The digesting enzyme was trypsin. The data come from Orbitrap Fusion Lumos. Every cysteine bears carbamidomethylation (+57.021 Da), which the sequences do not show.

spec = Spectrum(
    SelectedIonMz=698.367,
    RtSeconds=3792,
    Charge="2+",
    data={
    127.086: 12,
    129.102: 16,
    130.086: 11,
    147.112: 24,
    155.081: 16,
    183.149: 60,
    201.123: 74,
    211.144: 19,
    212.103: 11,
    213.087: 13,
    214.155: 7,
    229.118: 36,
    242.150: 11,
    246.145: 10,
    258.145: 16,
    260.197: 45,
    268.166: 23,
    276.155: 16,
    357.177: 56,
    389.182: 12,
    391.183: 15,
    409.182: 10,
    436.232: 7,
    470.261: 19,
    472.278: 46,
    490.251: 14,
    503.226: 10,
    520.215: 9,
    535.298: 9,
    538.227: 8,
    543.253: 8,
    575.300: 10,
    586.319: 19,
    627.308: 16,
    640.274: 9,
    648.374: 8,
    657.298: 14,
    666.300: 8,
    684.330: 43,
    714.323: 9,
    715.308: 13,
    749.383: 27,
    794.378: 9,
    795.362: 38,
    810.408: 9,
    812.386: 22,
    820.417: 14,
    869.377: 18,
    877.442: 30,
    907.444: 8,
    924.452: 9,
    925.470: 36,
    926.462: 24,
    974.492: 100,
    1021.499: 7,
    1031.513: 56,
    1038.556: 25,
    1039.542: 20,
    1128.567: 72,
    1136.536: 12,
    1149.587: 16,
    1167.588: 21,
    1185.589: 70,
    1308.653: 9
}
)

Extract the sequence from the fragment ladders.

The precursor at m/z 698.367 with charge 2+ has a neutral mass of 1394.719 Da.

y ladder, read from the C-terminal end, beginning with water plus a proton (19.018):
y1 147.112: +128.094 = K
y2 260.197: +113.085 = L/I
y4 472.278: +212.081 = perhaps D + P (order unknown)
y5 586.319: +114.041 = N
y6 749.383: +163.064 = Y
y7 820.417: +71.034 = A
y8 877.442: +57.025 = G
y9 974.492: +97.050 = P
y10 1031.513: +57.021 = G
y11 1128.567: +97.054 = P
y12 1185.589: +57.022 = G
Subtract the last y ion from the whole peptide (MH+): 210.14 = perhaps L/I + P (order unknown)

b series (read from the N-terminus; start 1.007, a proton):
b2 211.144: +210.137 = perhaps L/I + P (order unknown)
b3 268.166: +57.022 = G
b 810.408: +542.242 = an unread stretch
b 924.452: +114.044 = N
b 1136.536: +212.084 = perhaps D + P (order unknown)
Going from the last b ion to the whole peptide (MH+ minus water): 241.18 = perhaps K + L/I (order unknown)

These steps get as far as [210.137 Da]GPGPGAYN[212.084 Da]LK, leaving the gaps open. L = Leu or Ile.

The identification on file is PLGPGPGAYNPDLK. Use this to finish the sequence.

- PL: calculated 210.137, observed 210.137
- PD: calculated 212.080, observed 212.084
Total: 1394.719 Da calculated, 1394.719 Da from the precursor.

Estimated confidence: near certain, 99%
Matched peaks: 127.086 -> GP-CO internal, 129.102 -> y1-H2O, 130.086 -> y1-NH3, 147.112 -> y1, 155.081 -> GP internal, 183.149 -> a2, 201.123 -> DL-CO internal, 211.144 -> b2, 212.103 -> NP internal, 213.087 -> PD internal, 229.118 -> DL internal, 260.197 -> y2, 268.166 -> b3, 389.182 -> PGAY internal, 472.278 -> y4, 503.226 -> PGAYN internal, 543.253 -> PGPGAY internal, 586.319 -> y5, 749.383 -> y6, 810.408 -> b9, 820.417 -> y7, 877.442 -> y8, 924.452 -> b10, 974.492 -> y9, 1031.513 -> y10, 1128.567 -> y11, 1136.536 -> b12, 1167.588 -> y12-H2O, 1185.589 -> y12